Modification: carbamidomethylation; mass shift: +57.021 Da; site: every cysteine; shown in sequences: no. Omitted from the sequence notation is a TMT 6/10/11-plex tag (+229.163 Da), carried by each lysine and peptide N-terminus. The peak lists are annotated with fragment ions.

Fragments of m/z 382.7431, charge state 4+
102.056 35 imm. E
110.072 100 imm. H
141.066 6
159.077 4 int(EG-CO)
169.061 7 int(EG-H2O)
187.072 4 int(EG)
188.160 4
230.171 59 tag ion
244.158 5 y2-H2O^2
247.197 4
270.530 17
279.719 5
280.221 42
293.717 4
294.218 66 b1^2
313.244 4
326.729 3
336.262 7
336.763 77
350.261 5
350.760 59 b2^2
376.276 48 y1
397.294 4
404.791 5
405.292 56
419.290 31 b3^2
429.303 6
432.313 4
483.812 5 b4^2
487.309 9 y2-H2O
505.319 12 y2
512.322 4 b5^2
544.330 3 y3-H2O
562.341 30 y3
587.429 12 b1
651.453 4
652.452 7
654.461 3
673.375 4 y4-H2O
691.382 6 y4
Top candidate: KLHEGEK
Assignment confidence: high, 99%
Also possible: none
Formula: C60[13C]12H121N14[15N]3O18; Intensity explained: 65%; Backbone bonds with an ion: 6 of 6; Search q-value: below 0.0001; From protein: Transmembrane protein 70, mitochondrial (Tmem70, Q921N7)

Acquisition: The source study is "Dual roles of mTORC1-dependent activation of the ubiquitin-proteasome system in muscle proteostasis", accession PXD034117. Taxon: Mus musculus. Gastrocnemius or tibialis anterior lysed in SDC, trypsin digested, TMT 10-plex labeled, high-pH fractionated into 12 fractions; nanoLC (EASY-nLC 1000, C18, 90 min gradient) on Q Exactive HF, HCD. Proteins were cut into peptides with trypsin. Instrument for these spectra: Q Exactive HF.